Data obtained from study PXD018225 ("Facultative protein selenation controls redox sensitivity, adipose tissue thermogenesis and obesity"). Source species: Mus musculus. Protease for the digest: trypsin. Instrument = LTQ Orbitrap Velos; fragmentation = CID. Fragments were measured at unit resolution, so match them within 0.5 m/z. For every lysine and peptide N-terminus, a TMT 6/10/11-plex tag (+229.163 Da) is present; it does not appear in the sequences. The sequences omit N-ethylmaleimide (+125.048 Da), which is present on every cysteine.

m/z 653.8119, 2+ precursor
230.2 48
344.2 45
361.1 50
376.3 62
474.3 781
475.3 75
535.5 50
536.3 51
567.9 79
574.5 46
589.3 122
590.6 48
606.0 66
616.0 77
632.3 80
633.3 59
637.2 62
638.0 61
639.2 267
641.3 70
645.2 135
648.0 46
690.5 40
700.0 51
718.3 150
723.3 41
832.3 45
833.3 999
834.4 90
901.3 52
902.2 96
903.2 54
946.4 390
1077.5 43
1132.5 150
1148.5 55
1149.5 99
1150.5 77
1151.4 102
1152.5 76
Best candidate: MCEDLWR, almost certain
Modifications: only the fixed ones
Share of listed intensity explained: 56%
Organism: Mus musculus
Neutral mass: 1305.609 Da
Annotation: 833.3 is b(4), 474.3 is y(3), 946.4 is y(6), 718.3 is b(3) or y(5), 1132.5 is b(6), 589.3 is b(2) or y(4), 834.4 is b(4) 13C, 475.3 is y(3) 13C, 344.2 is y(2)-NH3